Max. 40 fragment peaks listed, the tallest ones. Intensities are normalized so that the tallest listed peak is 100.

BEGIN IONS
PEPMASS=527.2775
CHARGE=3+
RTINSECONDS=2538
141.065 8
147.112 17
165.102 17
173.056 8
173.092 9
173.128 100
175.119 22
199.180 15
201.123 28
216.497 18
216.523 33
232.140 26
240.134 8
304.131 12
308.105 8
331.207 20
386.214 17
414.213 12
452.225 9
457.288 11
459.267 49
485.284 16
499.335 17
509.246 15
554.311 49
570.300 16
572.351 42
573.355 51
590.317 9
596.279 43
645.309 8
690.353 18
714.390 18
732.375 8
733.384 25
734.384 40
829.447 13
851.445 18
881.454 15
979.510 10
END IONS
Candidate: SLAESLQHSIQNPR 99%
PTMs: none | Formula: C66H110N22O23 | Monoisotopic mass: 1578.8114 Da | Explained intensity: 27% | Bonds covered: 7 of 13 | Protein's organism: Bos taurus | Observed mass: 1578.811 Da
Interpreted peaks: 173.13 -> a(2); 175.12 -> y(1); 201.12 -> b(2); 386.21 -> y(3); 590.32 -> y(10)++; 690.35 -> y(12)++; 714.39 -> y(6); 851.45 -> y(7); 979.51 -> y(8)

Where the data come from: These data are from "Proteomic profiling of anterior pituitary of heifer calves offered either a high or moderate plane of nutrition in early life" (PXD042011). Sampled organism(s): Bos taurus. The sample: material: anterior pituitary; treatment: high plane of nutrition; time: 21 weeks of age. The enzyme used for digestion was trypsin. MS2 spectra: HCD, acquired on Q Exactive HF.